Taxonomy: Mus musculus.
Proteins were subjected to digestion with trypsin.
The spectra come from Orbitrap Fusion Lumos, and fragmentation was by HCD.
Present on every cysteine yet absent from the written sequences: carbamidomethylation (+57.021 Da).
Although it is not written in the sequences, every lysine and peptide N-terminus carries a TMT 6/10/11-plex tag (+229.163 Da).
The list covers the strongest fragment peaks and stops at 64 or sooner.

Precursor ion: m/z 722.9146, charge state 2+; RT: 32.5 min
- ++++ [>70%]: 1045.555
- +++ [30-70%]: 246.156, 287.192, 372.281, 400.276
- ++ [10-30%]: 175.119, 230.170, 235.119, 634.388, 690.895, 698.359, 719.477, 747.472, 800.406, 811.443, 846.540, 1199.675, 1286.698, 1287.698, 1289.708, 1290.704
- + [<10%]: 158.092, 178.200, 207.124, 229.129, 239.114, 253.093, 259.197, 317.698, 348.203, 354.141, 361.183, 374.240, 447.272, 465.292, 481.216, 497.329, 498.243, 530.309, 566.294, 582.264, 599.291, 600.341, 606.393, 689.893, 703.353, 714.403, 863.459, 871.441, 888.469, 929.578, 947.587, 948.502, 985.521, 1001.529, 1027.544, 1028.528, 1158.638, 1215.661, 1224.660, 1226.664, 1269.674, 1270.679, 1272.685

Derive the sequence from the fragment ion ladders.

From precursor m/z 722.9146 and charge 2+, the neutral mass comes to 1443.815 Da.

y series, read from the C-terminus, starting from water plus a proton (19.018):
y1 175.119: +156.101 = R
y2 246.156: +71.037 = A
y3 361.183: +115.027 = D
y4 498.243: +137.060 = H
y5 599.291: +101.048 = T
y6 698.359: +99.068 = V
y7 811.443: +113.084 = L/I
y8 948.502: +137.059 = H
y9 1045.555: +97.053 = P
y10 1158.638: +113.083 = L/I
Last y ion to MH+: 286.18 = G with the terminal +229.16

The b ladder begins at 1.007 (a proton) and is read from the N-terminus:
b1 287.192: +286.185 = G with the terminal +229.16
b2 400.276: +113.084 = L/I
b3 497.329: +97.053 = P
b4 634.388: +137.059 = H
b5 747.472: +113.084 = L/I
b6 846.540: +99.068 = V
b7 947.587: +101.047 = T
b9 1199.675: +252.088 = a gap that could be D + H
Last b -> MH+ - H2O (whole peptide): 227.14 = a gap that could be A + R, or L/I + N, or Q + V

We match the spectrum to GIPHLVTHDAR, calculated mass 1443.815 Da. The mass differences alone cannot distinguish L from I.

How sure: confident
Peak annotations:
158.092: y1-NH3
175.119: y1
207.124: internal-PH-CO
229.129: y2-NH3
230.170: tag ion
235.119: internal-PH
239.114: internal-TH
246.156: y2
253.093: internal-HD
259.197: a1
287.192: b1
348.203: internal-IPH
354.141: internal-THD
361.183: y3
372.281: a2
374.240: b5(2+)
400.276: b2
447.272: internal-PHLV
465.292: b7-H2O(2+)
481.216: y4-NH3
497.329: b3
498.243: y4
582.264: y5-NH3
599.291: y5
600.341: b9(2+)
606.393: a4
634.388: b4
698.359: y6
714.403: parent-NH3(2+)
719.477: a5
747.472: b5
811.443: y7
846.540: b6
929.578: b7-H2O
947.587: b7
948.502: y8
1027.544: y9-H2O
1028.528: y9-NH3
1045.555: y9
1158.638: y10
1199.675: b9